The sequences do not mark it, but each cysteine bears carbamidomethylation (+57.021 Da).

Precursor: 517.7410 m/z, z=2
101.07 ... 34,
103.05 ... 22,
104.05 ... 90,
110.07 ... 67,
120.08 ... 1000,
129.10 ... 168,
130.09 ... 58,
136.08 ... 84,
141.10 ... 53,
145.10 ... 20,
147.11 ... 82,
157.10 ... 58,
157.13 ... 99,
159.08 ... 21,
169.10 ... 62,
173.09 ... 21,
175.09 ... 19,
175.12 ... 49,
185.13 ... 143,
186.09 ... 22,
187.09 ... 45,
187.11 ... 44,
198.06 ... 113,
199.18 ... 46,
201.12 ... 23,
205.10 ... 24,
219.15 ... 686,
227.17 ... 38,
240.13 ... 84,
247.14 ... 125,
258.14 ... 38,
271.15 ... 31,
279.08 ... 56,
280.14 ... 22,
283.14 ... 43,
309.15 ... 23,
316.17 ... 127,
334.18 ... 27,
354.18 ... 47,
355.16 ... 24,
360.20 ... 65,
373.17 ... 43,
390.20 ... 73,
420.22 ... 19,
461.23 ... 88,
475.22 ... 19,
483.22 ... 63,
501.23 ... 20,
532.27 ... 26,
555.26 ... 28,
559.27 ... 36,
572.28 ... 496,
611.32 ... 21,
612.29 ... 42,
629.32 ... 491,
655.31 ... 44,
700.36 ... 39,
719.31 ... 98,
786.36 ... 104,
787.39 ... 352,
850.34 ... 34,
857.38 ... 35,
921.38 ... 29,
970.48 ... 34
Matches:
- IAMM[Oxidation]PDNAR, high
PTMs: oxidation on M4 | Mass error: -1.0 ppm | Matched intensity: 23% | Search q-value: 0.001 | Neutral mass: 1033.467 Da
Ion assignments:
104.05  M immonium
157.13  a2
175.12  y1
185.13  b2
316.17  b3
360.20  y3
475.22  y4
555.26  y5-NH3
572.28  y5
655.31  y6-CH4SO
719.31  y6
786.36  y7-CH4SO
850.34  y7
921.38  y8

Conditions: Proteins were proteolysed with trypsin. The instrument used was Q Exactive. Note that fragments of known charge are reported as if singly charged.